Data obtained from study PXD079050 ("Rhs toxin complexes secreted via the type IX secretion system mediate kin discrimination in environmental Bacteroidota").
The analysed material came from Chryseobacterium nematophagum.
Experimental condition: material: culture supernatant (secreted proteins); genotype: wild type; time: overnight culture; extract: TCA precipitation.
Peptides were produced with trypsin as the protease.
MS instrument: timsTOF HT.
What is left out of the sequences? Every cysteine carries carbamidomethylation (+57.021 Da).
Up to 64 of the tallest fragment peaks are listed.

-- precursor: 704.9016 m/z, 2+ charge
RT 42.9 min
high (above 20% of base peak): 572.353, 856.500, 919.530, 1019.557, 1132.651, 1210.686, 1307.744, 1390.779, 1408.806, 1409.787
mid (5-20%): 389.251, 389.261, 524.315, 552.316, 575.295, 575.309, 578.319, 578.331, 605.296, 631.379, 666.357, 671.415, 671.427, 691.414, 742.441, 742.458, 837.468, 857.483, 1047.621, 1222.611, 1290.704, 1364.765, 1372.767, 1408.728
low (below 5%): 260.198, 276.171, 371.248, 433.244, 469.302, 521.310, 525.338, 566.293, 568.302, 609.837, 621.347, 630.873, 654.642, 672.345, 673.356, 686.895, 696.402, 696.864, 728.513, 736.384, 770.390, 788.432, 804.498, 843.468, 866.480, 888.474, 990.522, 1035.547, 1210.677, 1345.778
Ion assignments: y2 +IK at 260.198, y4 +FN at 521.310, y5 +G at 578.331, y6 +L at 691.414, y7 +L at 804.498, y8 +D at 919.530, y9 +K at 1047.621, y9 2+ at 524.315, y10 +Y at 1210.686, y11 +P at 1307.744, b5 at 605.296, b8 +LLG at 888.474, b9 +F at 1035.547, b10 2+ +N at 575.295, y11-NH3 at 1290.704, b10-H2O 2+ at 566.293
What it could be:
  TPYKDLLGFNIK (almost certain, 99%)
Calculated monoisotopic mass: 1407.7762 Da
Mass error: +8.8 ppm
Cleavages seen: 10 of 11
Order not fixed by the main ion series: I11-K12
Another precursor seems to contribute: FKLYNAVGQLVR/2 at m/z 704.40, with b2 at 276.171, b4 at 552.316, y5 at 572.353, y7 at 742.458, y8 at 856.500, y10 at 1132.651